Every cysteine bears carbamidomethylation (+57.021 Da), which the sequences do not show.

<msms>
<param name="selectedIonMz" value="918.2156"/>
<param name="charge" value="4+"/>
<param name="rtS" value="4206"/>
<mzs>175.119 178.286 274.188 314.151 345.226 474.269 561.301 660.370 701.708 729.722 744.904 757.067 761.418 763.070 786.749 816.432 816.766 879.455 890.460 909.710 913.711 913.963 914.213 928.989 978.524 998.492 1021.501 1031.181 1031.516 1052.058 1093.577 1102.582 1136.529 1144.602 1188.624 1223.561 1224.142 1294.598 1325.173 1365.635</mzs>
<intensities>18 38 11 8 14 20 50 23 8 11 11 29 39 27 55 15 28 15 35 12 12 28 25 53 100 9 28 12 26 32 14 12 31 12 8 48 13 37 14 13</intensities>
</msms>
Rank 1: GINLLHELVQAHYPGDVVFTTAASDMETVSEAVR, 0.99
Modifications: none
Molecular formula: C161H253N43O53S
Backbone bonds with an ion: 19 of 33
Protein: Transcriptional regulatory protein DpiA (dpiA, P0AEF6)
Position in protein: 65-98
Precursor neutral mass: 3668.833 Da
Order taken from the database: G1-Y13, P14-D16
Ions assigned: y1+ at 175.119 | y2+ at 274.188 | y3+ at 345.226 | y4+ at 474.269 | y5+ at 561.301 | y6+ at 660.370 | b19+++ at 701.708 | b13++ at 744.904 | y7+ at 761.418 | b23+++ at 816.432 | b23+++ isotope at 816.766 | b16++ at 879.455 | y8+ at 890.460 | precursor-H2O++++ at 913.711 | precursor-NH3++++ at 913.963 | precursor-NH3++++ isotope at 914.213 | b17++ at 928.989 | b18++ at 978.524 | y9+ at 1021.501 | b19++ at 1052.058 | b20-H2O++ at 1093.577 | b20++ at 1102.582 | y10+ at 1136.529 | b21-NH3++ at 1144.602 | b22++ at 1188.624 | y11+ at 1223.561 | b23++ at 1224.142 | y12+ at 1294.598 | b25++ at 1325.173 | y13+ at 1365.635

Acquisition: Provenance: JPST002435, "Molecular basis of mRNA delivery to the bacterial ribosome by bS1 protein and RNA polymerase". The sample was prepared from Escherichia coli. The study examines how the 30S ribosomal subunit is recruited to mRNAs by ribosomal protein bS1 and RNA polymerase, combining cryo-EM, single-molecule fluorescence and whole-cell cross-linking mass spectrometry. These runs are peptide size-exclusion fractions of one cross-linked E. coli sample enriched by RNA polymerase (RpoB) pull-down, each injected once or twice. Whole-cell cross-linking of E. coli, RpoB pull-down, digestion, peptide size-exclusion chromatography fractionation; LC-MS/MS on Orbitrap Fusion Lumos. Enzymatic digestion was performed using trypsin. Recorded with HCD fragmentation (instrument: Orbitrap Fusion Lumos).